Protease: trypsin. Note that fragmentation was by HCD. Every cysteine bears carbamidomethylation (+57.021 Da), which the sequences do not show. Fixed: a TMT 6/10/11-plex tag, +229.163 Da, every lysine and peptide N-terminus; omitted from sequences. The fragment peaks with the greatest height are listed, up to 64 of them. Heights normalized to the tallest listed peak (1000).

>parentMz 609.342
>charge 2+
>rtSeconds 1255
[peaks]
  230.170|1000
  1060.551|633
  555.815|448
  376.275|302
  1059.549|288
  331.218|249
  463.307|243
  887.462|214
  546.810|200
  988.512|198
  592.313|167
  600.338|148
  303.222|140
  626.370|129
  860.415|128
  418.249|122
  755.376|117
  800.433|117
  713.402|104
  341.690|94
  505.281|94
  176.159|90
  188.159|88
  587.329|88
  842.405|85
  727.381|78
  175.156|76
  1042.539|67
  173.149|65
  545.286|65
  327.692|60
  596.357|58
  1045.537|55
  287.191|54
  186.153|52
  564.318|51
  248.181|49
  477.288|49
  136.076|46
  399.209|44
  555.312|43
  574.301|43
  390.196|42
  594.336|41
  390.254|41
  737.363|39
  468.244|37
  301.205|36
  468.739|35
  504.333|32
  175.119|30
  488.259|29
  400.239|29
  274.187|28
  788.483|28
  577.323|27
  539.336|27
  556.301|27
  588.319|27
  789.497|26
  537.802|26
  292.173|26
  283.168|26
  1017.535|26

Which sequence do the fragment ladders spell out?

Since the precursor at m/z 609.342 has charge 2+, its neutral mass is 1216.669 Da.

y ions in order from the C-terminus, measured from water plus a proton (19.018):
y1 376.275: +357.257 = K(+229.16)
y2 463.307: +87.032 = S
y3 626.370: +163.063 = Y
y4 713.402: +87.032 = S
y5 800.433: +87.031 = S
y6 887.462: +87.029 = S
Step from the last y ion to MH+: 330.21 = T with the terminal +229.16

Here is the b series, read from the N-terminus and starting from a proton (1.007):
b1 331.218: +330.211 = T with the terminal +229.16
b2 418.249: +87.031 = S
b3 505.281: +87.032 = S
b4 592.313: +87.032 = S
b5 755.376: +163.063 = Y
b6 842.405: +87.029 = S
From the final b ion to the full peptide (MH+, water subtracted): 357.26 = K(+229.16)

Spectrum assigned to TSSSYSK (calc. 1216.671 Da).

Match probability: 99%
Fragment matches:
mz,ion
136.076,imm Y
230.170,whole tag
303.222,a1
331.218,b1
376.275,y1
390.254,a2
400.239,b2-H2O
418.249,b2
463.307,y2
477.288,a3
505.281,b3
564.318,a4
574.301,b4-H2O
592.313,b4
600.338,parent-H2O²⁺
626.370,y3
713.402,y4
727.381,a5
737.363,b5-H2O
755.376,b5
800.433,y5
842.405,b6
887.462,y6